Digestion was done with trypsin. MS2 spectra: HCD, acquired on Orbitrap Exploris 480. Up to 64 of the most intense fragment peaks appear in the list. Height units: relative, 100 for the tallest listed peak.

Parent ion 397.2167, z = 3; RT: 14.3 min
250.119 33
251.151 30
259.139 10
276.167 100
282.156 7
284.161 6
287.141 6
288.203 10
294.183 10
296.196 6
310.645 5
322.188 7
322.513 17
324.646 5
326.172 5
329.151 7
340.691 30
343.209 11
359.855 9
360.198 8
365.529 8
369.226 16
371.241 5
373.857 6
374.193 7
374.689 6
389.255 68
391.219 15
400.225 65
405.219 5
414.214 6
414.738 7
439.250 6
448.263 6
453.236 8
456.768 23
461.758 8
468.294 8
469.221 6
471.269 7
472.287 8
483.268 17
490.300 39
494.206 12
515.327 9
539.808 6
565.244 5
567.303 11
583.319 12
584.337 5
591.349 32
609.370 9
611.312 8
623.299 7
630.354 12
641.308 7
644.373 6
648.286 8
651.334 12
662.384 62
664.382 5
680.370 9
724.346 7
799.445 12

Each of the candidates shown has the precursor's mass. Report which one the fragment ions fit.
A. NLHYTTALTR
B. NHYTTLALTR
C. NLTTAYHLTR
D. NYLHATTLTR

D, NYLHATTLTR. b and y ions matched: 3 for A, 2 for B, 2 for C and 8 for D.

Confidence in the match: 0.99
Fragment matches: 276.167 -> y2 | 389.255 -> y3 | 490.300 -> y4 | 591.349 -> y5 | 662.384 -> y6 | 799.445 -> y7 | 400.225 -> y7++ | 456.768 -> y8++ | 259.139 -> y2-NH3 | 371.241 -> y3-H2O | 472.287 -> y4-H2O | 644.373 -> y6-H2O | 250.119 -> a2 | 251.151 -> LH internal | 322.188 -> LHA internal | 414.214 -> YLH internal
Likely interfering peptide: LPDVPPR (2+, m/z 397.23): 326.172 -> b3 | 369.226 -> y3 | 468.294 -> y4 | 583.319 -> y5 | 680.370 -> y6